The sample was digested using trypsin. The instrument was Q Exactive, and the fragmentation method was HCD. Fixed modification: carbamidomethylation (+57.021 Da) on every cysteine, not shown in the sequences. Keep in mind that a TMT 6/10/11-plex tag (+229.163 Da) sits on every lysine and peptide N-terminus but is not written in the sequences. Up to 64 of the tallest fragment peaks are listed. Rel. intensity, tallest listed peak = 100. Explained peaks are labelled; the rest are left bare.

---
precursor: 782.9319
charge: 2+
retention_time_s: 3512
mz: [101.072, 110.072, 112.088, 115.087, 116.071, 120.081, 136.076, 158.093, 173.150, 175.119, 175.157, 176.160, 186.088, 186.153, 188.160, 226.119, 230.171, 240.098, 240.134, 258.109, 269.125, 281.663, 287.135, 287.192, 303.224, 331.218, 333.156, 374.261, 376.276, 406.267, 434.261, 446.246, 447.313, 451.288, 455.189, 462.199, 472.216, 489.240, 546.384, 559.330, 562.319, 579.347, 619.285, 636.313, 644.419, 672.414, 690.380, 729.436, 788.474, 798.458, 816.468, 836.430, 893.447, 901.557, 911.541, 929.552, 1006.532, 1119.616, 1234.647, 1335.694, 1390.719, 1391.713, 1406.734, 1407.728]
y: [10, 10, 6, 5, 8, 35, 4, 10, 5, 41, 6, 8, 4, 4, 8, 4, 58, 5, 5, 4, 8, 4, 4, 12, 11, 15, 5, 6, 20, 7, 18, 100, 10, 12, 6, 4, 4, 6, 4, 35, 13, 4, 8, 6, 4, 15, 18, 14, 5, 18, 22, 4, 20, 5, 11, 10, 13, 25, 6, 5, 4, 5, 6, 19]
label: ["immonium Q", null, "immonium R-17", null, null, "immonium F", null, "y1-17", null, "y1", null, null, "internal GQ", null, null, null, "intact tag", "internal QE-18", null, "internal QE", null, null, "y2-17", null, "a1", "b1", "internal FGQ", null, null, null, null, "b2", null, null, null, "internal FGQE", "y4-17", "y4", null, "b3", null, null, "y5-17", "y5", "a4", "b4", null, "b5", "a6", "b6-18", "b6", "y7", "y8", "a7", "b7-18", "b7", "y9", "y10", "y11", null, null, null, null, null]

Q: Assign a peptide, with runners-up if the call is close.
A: TDLLGSIFGQER
P(correct): 0.99

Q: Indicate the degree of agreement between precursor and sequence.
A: The theoretical m/z is 782.9303, which gives an error of +2.1 ppm.

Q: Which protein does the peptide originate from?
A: Nesprin-3 (Syne3, Q4FZC9), residues 502 to 513.

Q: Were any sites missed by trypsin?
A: It has none.